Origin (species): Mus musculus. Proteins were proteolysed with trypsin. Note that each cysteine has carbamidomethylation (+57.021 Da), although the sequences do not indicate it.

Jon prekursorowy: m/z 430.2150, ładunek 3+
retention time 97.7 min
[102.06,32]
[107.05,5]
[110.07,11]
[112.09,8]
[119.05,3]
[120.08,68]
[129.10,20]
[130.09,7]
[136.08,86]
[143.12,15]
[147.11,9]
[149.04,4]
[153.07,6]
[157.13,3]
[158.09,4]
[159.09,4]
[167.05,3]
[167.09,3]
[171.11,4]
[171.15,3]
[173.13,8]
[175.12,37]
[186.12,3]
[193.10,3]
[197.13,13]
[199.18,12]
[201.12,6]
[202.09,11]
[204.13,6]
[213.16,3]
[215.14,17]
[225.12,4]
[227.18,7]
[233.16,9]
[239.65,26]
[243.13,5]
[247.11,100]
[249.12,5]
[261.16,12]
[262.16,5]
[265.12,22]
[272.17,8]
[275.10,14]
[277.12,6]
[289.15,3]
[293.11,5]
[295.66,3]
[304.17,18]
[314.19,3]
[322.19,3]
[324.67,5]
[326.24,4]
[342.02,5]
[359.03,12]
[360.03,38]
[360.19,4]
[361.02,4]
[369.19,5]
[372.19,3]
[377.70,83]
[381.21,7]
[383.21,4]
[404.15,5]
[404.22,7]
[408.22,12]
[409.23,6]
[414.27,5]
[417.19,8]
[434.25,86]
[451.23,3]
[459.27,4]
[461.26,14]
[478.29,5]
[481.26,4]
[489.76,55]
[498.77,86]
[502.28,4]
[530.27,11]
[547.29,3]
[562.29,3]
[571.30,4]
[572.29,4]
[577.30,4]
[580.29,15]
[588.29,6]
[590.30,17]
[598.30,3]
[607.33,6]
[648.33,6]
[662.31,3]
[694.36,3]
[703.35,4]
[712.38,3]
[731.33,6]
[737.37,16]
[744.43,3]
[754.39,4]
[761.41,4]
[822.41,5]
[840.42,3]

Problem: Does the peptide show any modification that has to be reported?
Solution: None.

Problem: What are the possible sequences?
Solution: EYELFEFRR (confidence 99%)

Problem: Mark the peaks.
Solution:
102.06  a1
112.09  immonium R-NH3
120.08  immonium F
136.08  immonium Y
158.09  y1-NH3
175.12  y1
215.14  int(EL-CO)
225.12  int(EL-H2O)
239.65  y3²⁺
243.13  int(EL)
249.12  int(FE-CO)
265.12  a2
275.10  b2-H2O
277.12  int(FE)
293.11  b2
295.66  y4-NH3²⁺
304.17  y4²⁺
314.19  y2-NH3
369.19  y5-NH3²⁺
377.70  y5²⁺
404.15  b3-H2O
434.25  y6²⁺
461.26  y3-NH3
478.29  y3
489.76  y7-H2O²⁺
498.77  y7²⁺
571.30  y8-H2O²⁺
580.29  y8²⁺
590.30  y4-NH3
607.33  y4
737.37  y5-NH3
754.39  y5